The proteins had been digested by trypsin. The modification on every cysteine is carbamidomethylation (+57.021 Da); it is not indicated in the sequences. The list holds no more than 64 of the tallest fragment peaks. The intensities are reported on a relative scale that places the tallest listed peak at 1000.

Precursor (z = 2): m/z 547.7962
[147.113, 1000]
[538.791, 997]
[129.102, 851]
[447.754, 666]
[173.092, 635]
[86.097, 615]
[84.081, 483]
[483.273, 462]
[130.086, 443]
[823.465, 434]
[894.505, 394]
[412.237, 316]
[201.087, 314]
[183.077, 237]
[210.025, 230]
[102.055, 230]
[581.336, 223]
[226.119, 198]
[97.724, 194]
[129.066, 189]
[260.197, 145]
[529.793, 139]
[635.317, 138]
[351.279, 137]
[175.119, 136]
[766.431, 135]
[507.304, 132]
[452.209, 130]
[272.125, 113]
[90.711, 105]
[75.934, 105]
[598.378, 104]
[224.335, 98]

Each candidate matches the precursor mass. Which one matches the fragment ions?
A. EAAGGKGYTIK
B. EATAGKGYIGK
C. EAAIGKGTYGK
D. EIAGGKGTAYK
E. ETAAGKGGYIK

Pick A, EAAGGKGYTIK. Counting the matched b and y ions gives 10 for A, 5 for B, 8 for C, 2 for D and 3 for E.

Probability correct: 99%
Peak annotations:
  84.081 K-17 immonium
  86.097 L/I immonium
  102.055 a1
  129.066 int AG
  129.102 y1-18
  130.086 y1-17
  147.113 y1
  173.092 a2
  183.077 b2-18
  201.087 b2
  260.197 y2
  272.125 b3
  412.237 y8^2+
  447.754 y9^2+
  483.273 y10^2+
  538.791 p-18^2+
  581.336 y5
  823.465 y8
  894.505 y9